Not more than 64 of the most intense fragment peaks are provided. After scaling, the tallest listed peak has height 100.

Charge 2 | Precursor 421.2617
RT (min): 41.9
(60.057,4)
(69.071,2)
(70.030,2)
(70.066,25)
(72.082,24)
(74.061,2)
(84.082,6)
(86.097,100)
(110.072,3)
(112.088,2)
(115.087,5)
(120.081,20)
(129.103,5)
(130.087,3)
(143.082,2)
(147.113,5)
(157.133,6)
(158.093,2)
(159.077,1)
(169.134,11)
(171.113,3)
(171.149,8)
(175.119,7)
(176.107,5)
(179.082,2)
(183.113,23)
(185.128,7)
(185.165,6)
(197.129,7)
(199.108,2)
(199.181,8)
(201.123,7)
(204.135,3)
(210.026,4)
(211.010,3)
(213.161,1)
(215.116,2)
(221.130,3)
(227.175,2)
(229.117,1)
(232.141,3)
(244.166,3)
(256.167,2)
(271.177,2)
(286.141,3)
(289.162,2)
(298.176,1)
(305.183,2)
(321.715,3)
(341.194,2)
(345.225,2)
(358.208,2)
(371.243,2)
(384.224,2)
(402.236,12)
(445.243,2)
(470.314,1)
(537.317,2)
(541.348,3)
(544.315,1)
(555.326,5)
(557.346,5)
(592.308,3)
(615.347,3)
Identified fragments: imm(P) = 70.07 | imm(V) = 72.08 | imm(T) = 74.06 | imm(K-NH3) = 84.08 | imm(L/I) = 86.10 | y1-H2O = 129.10 | y1-NH3 = 130.09 | y1 = 147.11 | int(TG) = 159.08 | int(PT-CO) = 171.11 | int(LV-CO) = 185.17 | int(PT) = 199.11 | a2 = 199.18 | y2 = 204.14 | int(LV) = 213.16 | b2 = 227.18 | y3 = 305.18 | y4-H2O = 384.22 | y4 = 402.24 | y6 = 615.35
Likeliest peptide: LLVNPTGK [45%]; or IALAAPTGK [20%]; or anything else [35%]
The evidence is split between these peptides.

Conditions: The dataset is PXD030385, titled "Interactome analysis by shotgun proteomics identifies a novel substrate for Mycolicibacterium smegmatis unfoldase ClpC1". The sample material stems from Mycolicibacterium smegmatis MC2 155. Sample conditions: strain: MC2155; treatment: anti-FLAG co-immunoprecipitation. The enzyme used for digestion was trypsin. Measurements were performed with Q Exactive as the instrument.